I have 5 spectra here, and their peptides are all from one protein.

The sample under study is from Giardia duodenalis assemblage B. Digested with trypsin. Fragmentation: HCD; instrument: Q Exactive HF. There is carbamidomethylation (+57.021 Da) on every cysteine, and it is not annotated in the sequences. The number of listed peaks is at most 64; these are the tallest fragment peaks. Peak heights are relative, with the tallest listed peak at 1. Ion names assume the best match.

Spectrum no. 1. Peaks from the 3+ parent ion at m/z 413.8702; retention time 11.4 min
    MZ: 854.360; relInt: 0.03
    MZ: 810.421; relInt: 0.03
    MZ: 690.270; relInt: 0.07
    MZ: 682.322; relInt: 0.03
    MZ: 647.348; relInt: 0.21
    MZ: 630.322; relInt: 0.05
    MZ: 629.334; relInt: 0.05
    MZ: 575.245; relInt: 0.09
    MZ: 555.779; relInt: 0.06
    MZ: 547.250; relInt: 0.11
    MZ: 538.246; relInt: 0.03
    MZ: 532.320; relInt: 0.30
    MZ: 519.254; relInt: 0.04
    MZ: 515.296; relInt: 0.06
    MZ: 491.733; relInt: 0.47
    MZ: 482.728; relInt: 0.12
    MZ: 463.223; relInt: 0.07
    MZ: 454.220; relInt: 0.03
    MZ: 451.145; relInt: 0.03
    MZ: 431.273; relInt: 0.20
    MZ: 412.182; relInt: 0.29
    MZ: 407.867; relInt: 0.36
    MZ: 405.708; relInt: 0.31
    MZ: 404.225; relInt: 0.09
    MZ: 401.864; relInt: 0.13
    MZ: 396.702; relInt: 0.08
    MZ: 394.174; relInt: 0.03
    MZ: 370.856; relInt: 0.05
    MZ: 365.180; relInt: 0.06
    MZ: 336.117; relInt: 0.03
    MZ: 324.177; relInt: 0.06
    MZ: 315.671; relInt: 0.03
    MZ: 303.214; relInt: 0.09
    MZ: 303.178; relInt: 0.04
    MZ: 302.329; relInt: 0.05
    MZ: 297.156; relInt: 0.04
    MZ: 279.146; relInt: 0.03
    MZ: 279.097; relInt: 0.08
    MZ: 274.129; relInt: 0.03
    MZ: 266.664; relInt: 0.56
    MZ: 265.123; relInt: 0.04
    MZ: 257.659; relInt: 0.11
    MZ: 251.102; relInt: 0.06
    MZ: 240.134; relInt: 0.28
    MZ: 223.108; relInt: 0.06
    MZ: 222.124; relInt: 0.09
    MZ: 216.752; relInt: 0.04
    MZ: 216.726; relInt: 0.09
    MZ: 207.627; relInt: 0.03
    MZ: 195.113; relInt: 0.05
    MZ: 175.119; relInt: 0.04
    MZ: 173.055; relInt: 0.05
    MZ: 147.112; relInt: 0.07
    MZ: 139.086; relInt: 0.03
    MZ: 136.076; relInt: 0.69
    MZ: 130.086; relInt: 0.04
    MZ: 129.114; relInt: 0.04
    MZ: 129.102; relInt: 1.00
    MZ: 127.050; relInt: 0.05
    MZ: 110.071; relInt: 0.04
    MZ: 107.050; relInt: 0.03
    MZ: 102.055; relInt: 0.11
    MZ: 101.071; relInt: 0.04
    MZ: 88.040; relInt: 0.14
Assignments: 147.112 y1 +K | 303.214 y2 +R | 431.273 y3 +Q | 532.320 y4 +T | 266.664 y4²⁺ | 647.348 y5 +D | 324.177 y5²⁺ | 405.708 y6²⁺ +Y | 463.223 y7²⁺ +D | 491.733 y8²⁺ +G | 555.779 y9²⁺ +K | 370.856 y9³⁺ | 547.250 b9²⁺ | 129.102 y1-H2O | 130.086 y1-NH3 | 207.627 y3-NH3²⁺ | 515.296 y4-NH3 | 257.659 y4-H2O²⁺ | 629.334 y5-H2O | 630.322 y5-NH3 | 396.702 y6-H2O²⁺ | 454.220 y7-H2O²⁺ | 482.728 y8-H2O²⁺ | 240.134 b2-H2O | 297.156 b3-H2O | 412.182 b4-H2O | 575.245 b5-H2O | 690.270 b6-H2O | 538.246 b9-H2O²⁺ | 102.055 a1 | 407.867 parent-H2O³⁺ | 173.055 GD internal | 251.102 DY-CO internal | 279.097 DY internal | 336.117 GDY internal | 451.145 GDYD internal | 88.040 Imm-D | 101.071 Imm-Q | 129.114 Imm-R | 136.076 Imm-Y
Proposed sequence: EKGDYDTQRK - 99%

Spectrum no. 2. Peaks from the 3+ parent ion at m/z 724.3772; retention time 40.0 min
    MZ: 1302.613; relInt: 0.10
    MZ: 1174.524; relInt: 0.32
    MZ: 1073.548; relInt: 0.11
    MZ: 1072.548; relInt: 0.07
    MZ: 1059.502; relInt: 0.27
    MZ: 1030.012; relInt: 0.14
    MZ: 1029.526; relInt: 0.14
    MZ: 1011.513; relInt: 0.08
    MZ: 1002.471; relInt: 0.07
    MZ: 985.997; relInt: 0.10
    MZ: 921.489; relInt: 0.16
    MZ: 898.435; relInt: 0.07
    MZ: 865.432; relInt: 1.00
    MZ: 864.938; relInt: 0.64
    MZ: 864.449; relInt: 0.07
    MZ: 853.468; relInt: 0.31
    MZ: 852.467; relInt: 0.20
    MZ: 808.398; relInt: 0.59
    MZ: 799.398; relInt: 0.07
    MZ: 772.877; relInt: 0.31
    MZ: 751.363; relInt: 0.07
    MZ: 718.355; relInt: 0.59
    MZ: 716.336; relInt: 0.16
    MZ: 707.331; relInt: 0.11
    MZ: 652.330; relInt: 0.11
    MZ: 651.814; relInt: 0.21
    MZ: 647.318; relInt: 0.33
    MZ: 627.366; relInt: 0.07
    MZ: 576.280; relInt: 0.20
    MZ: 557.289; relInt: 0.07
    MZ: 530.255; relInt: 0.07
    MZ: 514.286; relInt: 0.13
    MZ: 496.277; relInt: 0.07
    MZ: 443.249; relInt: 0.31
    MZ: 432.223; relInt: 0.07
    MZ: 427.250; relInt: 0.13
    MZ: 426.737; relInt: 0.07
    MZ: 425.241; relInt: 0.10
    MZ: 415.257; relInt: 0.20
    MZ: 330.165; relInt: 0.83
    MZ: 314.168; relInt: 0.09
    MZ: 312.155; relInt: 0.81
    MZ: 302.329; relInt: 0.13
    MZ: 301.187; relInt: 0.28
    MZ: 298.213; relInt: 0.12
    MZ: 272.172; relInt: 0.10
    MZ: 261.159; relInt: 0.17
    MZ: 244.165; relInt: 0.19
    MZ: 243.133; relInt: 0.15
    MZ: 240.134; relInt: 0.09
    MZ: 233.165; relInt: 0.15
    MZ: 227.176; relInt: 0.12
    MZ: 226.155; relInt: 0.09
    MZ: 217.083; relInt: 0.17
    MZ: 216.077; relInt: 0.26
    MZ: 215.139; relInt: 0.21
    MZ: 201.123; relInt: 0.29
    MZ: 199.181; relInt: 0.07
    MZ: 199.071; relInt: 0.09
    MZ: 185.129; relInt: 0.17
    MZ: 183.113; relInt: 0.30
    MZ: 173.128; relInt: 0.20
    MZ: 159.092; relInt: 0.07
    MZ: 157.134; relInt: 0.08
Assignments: 244.165 y2 +PK | 301.187 y3 +G | 432.223 y4 +M | 576.280 y6 +GS | 647.318 y7 +A | 718.355 y8 +A | 865.432 y9 +F | 1002.471 y10 +H | 1059.502 y11 +G | 530.255 y11²⁺ | 1174.524 y12 +D | 1302.613 y13 +K | 651.814 y13²⁺ | 716.336 y14²⁺ +E | 772.877 y15²⁺ +L | 808.398 y16²⁺ +A | 864.938 y17²⁺ +L | 921.489 y18²⁺ +I | 985.997 y19²⁺ +E | 1029.526 y20²⁺ +S | 201.123 b2 +LS | 330.165 b3 +E | 443.249 b4 +I | 627.366 b6 +LA | 226.155 y2-H2O | 707.331 y14-H2O²⁺ | 799.398 y16-H2O²⁺ | 183.113 b2-H2O | 312.155 b3-H2O | 425.241 b4-H2O | 173.128 a2 | 415.257 a4 | 157.134 LA-CO internal | 185.129 LA internal | 199.071 SE-H2O internal | 199.181 IL-CO internal | 215.139 EI-CO internal | 217.083 SE internal | 227.176 IL internal | 243.133 EI internal | 298.213 ILA internal | 314.168 ALE internal
Proposed sequence: LSEILALEKDGHFAAGSMGPK - 99%

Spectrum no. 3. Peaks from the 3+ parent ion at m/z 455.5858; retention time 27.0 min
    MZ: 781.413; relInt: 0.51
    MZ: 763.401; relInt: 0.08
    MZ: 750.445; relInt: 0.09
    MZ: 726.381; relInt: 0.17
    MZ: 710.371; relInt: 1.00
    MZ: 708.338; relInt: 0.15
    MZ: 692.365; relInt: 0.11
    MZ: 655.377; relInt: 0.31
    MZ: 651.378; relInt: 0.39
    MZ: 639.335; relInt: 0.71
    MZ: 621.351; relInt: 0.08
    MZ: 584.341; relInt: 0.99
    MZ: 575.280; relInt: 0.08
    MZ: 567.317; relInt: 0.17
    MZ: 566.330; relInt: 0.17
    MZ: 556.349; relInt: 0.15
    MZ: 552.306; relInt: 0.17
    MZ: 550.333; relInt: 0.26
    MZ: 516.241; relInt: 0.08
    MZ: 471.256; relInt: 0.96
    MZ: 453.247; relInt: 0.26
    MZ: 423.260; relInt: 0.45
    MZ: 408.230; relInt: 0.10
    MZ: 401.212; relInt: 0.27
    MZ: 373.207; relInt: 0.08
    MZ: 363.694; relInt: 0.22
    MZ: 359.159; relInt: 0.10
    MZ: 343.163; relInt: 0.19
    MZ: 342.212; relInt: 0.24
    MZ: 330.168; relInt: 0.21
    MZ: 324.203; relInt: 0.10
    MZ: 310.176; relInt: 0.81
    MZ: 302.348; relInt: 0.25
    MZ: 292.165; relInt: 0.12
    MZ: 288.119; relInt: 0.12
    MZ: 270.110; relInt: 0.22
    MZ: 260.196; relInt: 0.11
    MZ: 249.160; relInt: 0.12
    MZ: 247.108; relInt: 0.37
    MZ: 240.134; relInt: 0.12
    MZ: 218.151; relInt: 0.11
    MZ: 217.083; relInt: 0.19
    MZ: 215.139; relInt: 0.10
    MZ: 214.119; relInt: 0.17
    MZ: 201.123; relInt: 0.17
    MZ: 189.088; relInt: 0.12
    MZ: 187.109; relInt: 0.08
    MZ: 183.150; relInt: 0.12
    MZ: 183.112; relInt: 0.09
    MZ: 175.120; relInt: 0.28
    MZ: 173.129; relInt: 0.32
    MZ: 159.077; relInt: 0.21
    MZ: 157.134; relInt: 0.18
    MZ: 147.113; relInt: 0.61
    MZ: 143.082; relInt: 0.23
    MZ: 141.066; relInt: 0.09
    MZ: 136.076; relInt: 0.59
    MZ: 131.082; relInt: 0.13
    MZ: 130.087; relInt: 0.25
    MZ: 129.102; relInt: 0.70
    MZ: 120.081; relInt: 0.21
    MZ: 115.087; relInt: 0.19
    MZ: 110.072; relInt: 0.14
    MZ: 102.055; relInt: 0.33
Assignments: 147.113 y1 +K | 310.176 y2 +Y | 423.260 y3 +I | 552.306 y4 +E | 639.335 y5 +S | 710.371 y6 +A | 781.413 y7 +A | 342.212 b3 +KNV | 471.256 b4 +E | 584.341 b5 +I | 655.377 b6 +A | 129.102 y1-H2O | 130.087 y1-NH3 | 292.165 y2-H2O | 692.365 y6-H2O | 763.401 y7-H2O | 324.203 b3-H2O | 453.247 b4-H2O | 566.330 b5-H2O | 567.317 b5-NH3 | 556.349 a5 | 115.087 AA-CO internal | 131.082 AS-CO internal | 141.066 AS-H2O internal | 143.082 AA internal | 159.077 AS internal | 189.088 SE-CO internal | 214.119 NV internal | 217.083 SE internal | 270.110 ASE-H2O internal | 288.119 ASE internal | 330.168 SEI internal | 343.163 NVE internal | 102.055 Imm-E | 136.076 Imm-Y
Proposed sequence: KNVEIAASEIYK - 99%

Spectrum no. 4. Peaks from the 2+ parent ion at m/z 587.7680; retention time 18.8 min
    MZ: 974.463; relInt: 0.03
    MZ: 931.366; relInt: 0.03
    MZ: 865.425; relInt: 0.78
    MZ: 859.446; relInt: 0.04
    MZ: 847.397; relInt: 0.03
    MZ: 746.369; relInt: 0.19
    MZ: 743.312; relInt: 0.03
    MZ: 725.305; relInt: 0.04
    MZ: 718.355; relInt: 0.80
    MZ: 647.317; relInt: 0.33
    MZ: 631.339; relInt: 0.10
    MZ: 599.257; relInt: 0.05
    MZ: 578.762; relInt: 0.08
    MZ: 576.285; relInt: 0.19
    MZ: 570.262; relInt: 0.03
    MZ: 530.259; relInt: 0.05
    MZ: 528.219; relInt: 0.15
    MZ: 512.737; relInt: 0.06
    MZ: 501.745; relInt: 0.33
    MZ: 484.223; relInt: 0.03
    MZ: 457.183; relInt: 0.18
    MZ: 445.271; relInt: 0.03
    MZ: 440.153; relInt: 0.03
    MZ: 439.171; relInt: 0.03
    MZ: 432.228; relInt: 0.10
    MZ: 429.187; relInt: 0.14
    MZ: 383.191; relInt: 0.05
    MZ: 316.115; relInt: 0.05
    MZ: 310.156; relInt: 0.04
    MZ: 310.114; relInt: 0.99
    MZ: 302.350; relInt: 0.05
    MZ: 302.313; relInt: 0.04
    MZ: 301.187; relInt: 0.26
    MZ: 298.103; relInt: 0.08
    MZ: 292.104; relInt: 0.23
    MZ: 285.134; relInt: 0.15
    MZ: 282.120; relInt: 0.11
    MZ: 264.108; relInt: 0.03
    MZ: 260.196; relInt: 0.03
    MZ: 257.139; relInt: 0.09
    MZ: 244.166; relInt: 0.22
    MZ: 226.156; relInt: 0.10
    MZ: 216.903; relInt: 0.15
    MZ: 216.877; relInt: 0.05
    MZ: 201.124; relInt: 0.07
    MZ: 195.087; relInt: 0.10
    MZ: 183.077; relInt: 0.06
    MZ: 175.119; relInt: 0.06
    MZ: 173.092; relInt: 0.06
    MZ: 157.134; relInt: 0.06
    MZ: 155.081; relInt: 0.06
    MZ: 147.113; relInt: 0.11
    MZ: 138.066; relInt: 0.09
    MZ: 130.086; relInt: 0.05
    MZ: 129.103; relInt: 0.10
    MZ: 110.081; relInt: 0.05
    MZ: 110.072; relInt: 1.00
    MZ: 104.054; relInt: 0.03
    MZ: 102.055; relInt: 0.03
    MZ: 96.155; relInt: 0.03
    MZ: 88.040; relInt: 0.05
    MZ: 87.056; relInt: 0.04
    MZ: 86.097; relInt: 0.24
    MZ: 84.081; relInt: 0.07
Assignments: 147.113 y1 +K | 244.166 y2 +P | 301.187 y3 +G | 432.228 y4 +M | 576.285 y6 +GS | 647.317 y7 +A | 718.355 y8 +A | 865.425 y9 +F | 501.745 y10²⁺ +H | 530.259 y11²⁺ +G | 310.114 b3 +DGH | 457.183 b4 +F | 528.219 b5 +A | 599.257 b6 +A | 743.312 b8 +GS | 931.366 b10 +MG | 129.103 y1-H2O | 130.086 y1-NH3 | 226.156 y2-H2O | 292.104 b3-H2O | 439.171 b4-H2O | 725.305 b8-H2O | 88.040 a1 | 282.120 a3 | 429.187 a4 | 578.762 parent-H2O²⁺ | 155.081 GP internal | 195.087 GH internal | 257.139 HF-CO internal | 285.134 HF internal | 84.081 Imm-K-NH3 | 104.054 Imm-M | 110.072 Imm-H
Proposed sequence: DGHFAAGSMGPK - 99%

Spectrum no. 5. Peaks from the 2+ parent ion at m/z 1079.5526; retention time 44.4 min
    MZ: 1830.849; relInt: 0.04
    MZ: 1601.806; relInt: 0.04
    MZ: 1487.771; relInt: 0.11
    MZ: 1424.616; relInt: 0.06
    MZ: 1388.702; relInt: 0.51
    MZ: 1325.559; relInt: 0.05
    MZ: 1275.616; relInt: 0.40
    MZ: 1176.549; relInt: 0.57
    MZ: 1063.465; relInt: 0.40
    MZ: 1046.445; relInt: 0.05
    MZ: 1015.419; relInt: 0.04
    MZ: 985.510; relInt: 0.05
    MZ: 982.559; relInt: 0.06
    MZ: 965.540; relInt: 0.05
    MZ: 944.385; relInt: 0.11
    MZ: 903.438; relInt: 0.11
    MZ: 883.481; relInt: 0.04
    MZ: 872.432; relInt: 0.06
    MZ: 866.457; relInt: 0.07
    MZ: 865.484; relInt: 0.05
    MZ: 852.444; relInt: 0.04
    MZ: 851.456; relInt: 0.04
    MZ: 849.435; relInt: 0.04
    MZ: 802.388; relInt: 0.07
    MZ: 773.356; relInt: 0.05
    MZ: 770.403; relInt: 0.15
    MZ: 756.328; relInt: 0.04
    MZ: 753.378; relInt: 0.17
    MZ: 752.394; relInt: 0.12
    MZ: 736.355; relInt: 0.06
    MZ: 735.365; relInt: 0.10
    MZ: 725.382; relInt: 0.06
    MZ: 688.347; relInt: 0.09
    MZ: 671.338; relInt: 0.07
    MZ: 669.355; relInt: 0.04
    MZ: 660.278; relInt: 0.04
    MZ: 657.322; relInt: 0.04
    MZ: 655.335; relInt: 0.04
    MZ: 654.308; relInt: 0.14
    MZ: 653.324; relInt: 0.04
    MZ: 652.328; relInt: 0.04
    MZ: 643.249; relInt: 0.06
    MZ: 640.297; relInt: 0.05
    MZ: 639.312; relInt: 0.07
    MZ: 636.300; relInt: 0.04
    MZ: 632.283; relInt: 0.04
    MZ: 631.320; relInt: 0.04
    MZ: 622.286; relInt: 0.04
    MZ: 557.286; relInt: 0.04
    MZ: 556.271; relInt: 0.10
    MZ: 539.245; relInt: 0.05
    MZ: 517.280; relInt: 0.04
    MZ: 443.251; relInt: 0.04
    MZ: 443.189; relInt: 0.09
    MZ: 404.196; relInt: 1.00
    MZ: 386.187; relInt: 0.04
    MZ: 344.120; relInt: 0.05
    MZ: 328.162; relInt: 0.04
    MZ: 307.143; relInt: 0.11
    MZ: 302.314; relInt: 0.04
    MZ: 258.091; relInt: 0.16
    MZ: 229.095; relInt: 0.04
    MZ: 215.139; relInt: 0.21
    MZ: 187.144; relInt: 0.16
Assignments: 307.143 y2 +CK | 404.196 y3 +P | 517.280 y4 +I | 631.320 y6 +GG | 688.347 y7 +G | 802.388 y8 +N | 903.438 y9 +T | 1063.465 y10 +C | 1176.549 y11 +I | 1275.616 y12 +V | 1388.702 y13 +L | 1487.771 y14 +V | 1601.806 y15 +N | 215.139 b2 +TL | 443.251 b4 +ID | 557.286 b5 +N | 671.338 b6 +N | 770.403 b7 +V | 883.481 b8 +L | 982.559 b9 +V | 386.187 y3-H2O | 1046.445 y10-NH3 | 849.435 y16-H2O²⁺ | 653.324 b6-H2O | 654.308 b6-NH3 | 752.394 b7-H2O | 753.378 b7-NH3 | 865.484 b8-H2O | 866.457 b8-NH3 | 965.540 b9-NH3 | 187.144 a2 | 229.095 NN internal | 258.091 PC internal | 328.162 NNV internal | 344.120 DNN internal | 443.189 DNNV internal
Proposed sequence: TLIDNNVLVICTNGGGIPCK - 99%

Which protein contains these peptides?
Carbamate kinase (QR46_2054, A0A132NV88).

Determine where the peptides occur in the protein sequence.
EKGDYDTQRK (62-71), KNVEIAASEIYK (71-82), TLIDNNVLVICTNGGGIPCK (223-242), LSEILALEKDGHFAAGSMGPK (299-319), DGHFAAGSMGPK (308-319).

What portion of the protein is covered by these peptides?
Together they cover 62 out of 357 residues (17%).